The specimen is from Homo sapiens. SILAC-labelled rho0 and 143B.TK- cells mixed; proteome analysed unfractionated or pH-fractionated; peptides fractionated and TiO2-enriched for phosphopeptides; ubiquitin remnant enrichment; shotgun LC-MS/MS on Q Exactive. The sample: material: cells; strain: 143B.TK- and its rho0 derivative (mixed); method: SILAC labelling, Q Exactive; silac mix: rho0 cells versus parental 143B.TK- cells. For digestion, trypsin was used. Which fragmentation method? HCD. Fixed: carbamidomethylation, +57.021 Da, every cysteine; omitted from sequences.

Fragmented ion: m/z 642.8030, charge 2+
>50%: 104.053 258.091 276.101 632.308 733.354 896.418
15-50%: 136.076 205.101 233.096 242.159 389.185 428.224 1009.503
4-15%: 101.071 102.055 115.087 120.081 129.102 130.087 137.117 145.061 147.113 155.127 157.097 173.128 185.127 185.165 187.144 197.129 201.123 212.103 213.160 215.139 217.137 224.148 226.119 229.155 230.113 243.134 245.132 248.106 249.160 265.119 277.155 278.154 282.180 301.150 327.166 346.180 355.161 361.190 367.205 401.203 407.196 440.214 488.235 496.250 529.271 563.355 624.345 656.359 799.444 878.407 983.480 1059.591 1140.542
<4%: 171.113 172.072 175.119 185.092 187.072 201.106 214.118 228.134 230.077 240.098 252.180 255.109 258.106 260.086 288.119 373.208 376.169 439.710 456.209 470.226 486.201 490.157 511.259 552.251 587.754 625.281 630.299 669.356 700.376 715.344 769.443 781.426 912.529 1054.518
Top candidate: [+43.0058]-TMLYTPQEMK
Posterior probability: 0.99
Alternative assignments: none
Modified residues: carbamylation on the N-terminus; Precursor mass error: +1.9 ppm; Protein match: RuvB-like 1 (RUVBL1, Q9Y265); Taxon: Homo sapiens
What each peak is: {"101.07": "immonium Q", "102.06": "immonium E", "104.05": "immonium M", "129.10": "y1-H2O", "130.09": "y1-NH3", "136.08": "immonium Y", "145.06": "b1", "147.11": "y1", "217.14": "ML-CO internal", "226.12": "PQ internal", "230.11": "QE-CO internal", "240.10": "QE-H2O internal", "245.13": "ML internal", "248.11": "a2", "249.16": "LY-CO internal", "258.09": "b2-H2O", "258.11": "QE internal", "265.12": "YT internal", "276.10": "b2", "277.16": "LY internal", "278.15": "y2", "327.17": "TPQ internal", "355.16": "PQE internal", "361.19": "a3", "389.19": "b3", "407.20": "y3", "439.71": "y7-H2O 2+", "456.21": "TPQE internal", "486.20": "PQEM internal", "496.25": "y8-H2O 2+", "552.25": "b4", "632.31": "y5", "715.34": "y6-H2O", "733.35": "y6", "878.41": "b7", "896.42": "y7", "1009.50": "y8", "1140.54": "y9"}